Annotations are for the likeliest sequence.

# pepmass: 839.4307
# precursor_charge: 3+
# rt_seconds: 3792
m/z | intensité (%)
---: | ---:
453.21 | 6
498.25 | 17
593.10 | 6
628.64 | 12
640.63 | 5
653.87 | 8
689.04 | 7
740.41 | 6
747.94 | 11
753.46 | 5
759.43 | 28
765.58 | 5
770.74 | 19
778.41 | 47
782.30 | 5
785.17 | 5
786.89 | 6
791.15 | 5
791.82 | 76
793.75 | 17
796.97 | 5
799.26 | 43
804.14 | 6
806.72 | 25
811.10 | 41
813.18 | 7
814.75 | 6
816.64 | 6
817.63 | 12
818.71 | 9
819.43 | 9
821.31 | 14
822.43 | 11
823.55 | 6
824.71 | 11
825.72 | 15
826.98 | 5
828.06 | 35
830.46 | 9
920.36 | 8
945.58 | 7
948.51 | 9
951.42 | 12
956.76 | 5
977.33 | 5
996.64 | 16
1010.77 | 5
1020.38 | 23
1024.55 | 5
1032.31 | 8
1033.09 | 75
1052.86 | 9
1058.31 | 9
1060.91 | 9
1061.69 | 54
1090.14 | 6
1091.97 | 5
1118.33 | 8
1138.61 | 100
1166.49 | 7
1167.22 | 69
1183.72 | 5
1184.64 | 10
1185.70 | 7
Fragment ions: none
Ranked matches: unassigned
Observed mass: 2515.270 Da

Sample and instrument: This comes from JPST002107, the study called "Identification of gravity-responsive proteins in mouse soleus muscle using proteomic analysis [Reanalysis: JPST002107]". The material is from Mus musculus. The protease here was trypsin. The peptides were measured on LTQ Orbitrap Elite. Fragment tolerance: 0.5 m/z.